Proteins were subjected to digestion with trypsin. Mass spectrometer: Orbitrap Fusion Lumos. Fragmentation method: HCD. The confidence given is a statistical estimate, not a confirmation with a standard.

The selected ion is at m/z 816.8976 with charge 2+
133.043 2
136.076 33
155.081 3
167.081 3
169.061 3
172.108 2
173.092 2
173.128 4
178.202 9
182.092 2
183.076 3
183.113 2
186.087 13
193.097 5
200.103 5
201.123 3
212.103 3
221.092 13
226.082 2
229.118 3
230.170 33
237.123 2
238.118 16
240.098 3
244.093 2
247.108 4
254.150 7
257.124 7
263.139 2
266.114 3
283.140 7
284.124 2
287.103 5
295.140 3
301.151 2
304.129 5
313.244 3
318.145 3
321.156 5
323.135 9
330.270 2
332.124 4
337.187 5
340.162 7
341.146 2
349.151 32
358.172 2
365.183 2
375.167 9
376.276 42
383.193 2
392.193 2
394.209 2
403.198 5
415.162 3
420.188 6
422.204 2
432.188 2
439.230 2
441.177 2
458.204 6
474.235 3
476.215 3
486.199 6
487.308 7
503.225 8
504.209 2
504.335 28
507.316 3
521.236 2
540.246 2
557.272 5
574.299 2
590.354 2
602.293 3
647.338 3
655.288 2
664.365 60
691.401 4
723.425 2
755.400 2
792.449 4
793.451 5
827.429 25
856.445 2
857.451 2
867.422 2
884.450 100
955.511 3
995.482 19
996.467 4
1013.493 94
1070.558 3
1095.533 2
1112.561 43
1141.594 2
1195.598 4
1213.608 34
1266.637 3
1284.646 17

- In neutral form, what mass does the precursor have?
  Evaluating 2 × (m/z − 1.00728) gives 1631.781 Da.

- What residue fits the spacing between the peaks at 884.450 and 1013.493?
  The gap comes to 129.043. The residue that fits is glutamate (E), residue mass 129.043.

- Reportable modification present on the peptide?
  Yep: carbamidomethylation on C10 and a TMT 6/10/11-plex tag on K12.

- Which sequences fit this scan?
  * YGQATVEGYC[Carbamidomethyl]QK[TMT6plex]: near certain

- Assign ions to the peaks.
  133.04 (immonium C(cam)), 136.08 (immonium Y), 155.08 (internal AT-H2O), 172.11 (internal QA-CO), 173.09 (internal AT), 173.13 (internal TV-CO), 183.11 (internal TV-H2O), 186.09 (internal GQ), 193.10 (a2), 200.10 (internal QA), 201.12 (internal TV), 221.09 (b2), 229.12 (internal VE), 230.17 (cleaved tag), 257.12 (internal GQA), 283.14 (internal QAT-H2O), 301.15 (internal QAT), 321.16 (a3), 332.12 (b3-NH3), 349.15 (b3), 358.17 (internal GQAT), 376.28 (y1), 392.19 (a4), 420.19 (b4), 487.31 (y2-NH3), 503.23 (b5-H2O), 504.21 (b5-NH3), 504.34 (y2), 521.24 (b5), 602.29 (b6-H2O), 647.34 (y3-NH3), 664.37 (y3), 827.43 (y4), 867.42 (y5-NH3), 884.45 (y5), 995.48 (y6-H2O), 996.47 (y6-NH3), 1013.49 (y6), 1095.53 (y7-NH3), 1112.56 (y7), 1195.60 (y8-H2O), 1213.61 (y8), 1266.64 (y9-H2O), 1284.65 (y9)

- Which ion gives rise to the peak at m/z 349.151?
  m/z 349.151: b3, the first 3 residues (YGQ), charge 1+.

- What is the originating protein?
  Phosphoacetylglucosamine mutase (Pgm3, Q9CYR6), residues 175 to 186.

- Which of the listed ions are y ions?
  y1, y2, y3, y4, y5, y6, y7, y8 and y9.